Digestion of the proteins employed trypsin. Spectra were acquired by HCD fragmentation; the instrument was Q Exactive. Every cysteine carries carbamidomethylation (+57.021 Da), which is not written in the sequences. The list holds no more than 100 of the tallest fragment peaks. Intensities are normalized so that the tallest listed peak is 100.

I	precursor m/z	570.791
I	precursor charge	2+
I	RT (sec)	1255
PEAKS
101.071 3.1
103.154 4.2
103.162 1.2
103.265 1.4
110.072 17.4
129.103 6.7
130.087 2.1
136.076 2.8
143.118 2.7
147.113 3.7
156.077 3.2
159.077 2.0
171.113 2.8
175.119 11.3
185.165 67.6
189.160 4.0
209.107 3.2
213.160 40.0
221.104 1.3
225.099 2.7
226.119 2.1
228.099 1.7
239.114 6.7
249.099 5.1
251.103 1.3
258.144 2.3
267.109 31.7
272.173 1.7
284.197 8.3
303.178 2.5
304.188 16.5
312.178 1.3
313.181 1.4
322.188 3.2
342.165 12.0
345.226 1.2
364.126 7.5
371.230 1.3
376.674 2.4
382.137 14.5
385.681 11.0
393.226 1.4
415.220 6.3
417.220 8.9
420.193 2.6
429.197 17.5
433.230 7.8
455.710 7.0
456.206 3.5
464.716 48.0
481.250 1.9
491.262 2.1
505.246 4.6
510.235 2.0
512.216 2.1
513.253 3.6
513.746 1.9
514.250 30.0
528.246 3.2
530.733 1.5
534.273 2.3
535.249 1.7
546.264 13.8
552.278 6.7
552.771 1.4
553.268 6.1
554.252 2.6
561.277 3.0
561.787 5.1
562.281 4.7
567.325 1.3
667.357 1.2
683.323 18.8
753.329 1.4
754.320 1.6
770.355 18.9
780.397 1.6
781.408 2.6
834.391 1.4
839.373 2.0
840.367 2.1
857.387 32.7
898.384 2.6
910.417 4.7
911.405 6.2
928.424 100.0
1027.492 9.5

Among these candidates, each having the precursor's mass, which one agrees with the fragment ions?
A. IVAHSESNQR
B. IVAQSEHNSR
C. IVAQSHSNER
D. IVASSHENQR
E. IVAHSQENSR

IVASSHENQR, choice D. Matches among the b and y ions: 11 for A, 10 for B, 10 for C, 17 for D and 10 for E.

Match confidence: very high
Fragment annotation: 101.071 = immonium Q | 110.072 = immonium H | 143.118 = internal-VA-CO | 159.077 = internal-AS | 171.113 = internal-VA | 175.119 = y1 | 185.165 = a2 | 213.160 = b2 | 225.099 = internal-SH | 239.114 = internal-HE-CO | 249.099 = internal-HE-H2O | 258.144 = internal-VAS | 267.109 = internal-HE | 284.197 = b3 | 303.178 = y2 | 342.165 = y5^2+ | 371.230 = b4 | 376.674 = y6-H2O^2+ | 385.681 = y6^2+ | 417.220 = y3 | 420.193 = y7-H2O^2+ | 429.197 = y7^2+ | 455.710 = y8-H2O^2+ | 456.206 = y8-NH3^2+ | 464.716 = y8^2+ | 505.246 = y9-H2O^2+ | 514.250 = y9^2+ | 546.264 = y4 | 561.787 = parent-H2O^2+ | 562.281 = parent-NH3^2+ | 683.323 = y5 | 753.329 = y6-NH3 | 770.355 = y6 | 839.373 = y7-H2O | 840.367 = y7-NH3 | 857.387 = y7 | 910.417 = y8-H2O | 911.405 = y8-NH3 | 928.424 = y8 | 1027.492 = y9